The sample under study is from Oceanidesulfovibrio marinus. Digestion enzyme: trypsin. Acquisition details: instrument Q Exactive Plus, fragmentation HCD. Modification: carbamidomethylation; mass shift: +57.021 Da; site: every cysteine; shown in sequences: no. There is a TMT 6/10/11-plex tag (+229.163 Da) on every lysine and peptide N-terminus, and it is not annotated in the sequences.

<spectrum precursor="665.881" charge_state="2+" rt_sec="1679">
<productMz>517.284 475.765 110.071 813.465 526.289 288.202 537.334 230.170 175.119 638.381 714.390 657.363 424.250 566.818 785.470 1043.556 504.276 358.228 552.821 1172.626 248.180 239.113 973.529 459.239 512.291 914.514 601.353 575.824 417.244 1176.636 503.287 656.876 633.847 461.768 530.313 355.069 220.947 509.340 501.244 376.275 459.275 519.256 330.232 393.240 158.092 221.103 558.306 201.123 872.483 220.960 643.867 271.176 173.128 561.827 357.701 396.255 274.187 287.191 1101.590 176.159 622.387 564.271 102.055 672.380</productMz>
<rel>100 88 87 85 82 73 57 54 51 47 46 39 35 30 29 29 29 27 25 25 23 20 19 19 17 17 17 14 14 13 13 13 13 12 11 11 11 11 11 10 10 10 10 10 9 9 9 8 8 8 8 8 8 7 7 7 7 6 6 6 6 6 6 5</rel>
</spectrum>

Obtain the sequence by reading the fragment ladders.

Converting the precursor at m/z 665.881 (2+) to neutral mass gives 1329.747 Da.

y series, read from the C-terminus, beginning at water plus a proton (19.018):
y1 175.119: +156.101 = R
y2 288.202: +113.083 = L/I
y3 417.244: +129.042 = E
y ion 872.483: +455.239 = residues left unassigned
y ion 973.529: +101.046 = T
Mass difference, last y ion to MH+: 357.23 = Q with the terminal +229.16

Starting from a proton (1.007), the b series reads from the N-terminus:
b1 358.228: +357.221 = Q with the terminal +229.16
b2 459.275: +101.047 = T
b3 530.313: +71.038 = A
b4 601.353: +71.040 = A
b6 785.470: +184.117 = a gap that could be A + L/I
b7 914.514: +129.044 = E
b8 1043.556: +129.042 = E
The gap from the last b ion to the whole peptide (MH+, less water) is 269.19, which corresponds to a gap that could be L/I + R

Sequence with mass gaps: QTAA<184.117>EELR. Any L could be I.

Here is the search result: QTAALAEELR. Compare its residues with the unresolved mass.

184.117 Da is LA, whose residues add up to 184.121.
Its calculated mass is 1329.746 Da, and the precursor gives 1329.747.

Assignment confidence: 0.99
Identified fragments:
  175.119 y1
  288.202 y2
  417.244 y3
  872.483 y8
  973.529 y9
  358.228 b1
  459.275 b2
  530.313 b3
  601.353 b4
  785.470 b6
  914.514 b7
  1043.556 b8
  158.092 y1-NH3
  271.176 y2-NH3
  330.232 a1
  656.876 prec-H2O²⁺
  657.363 prec-NH3²⁺
  102.055 imm(E)
  230.170 tag ion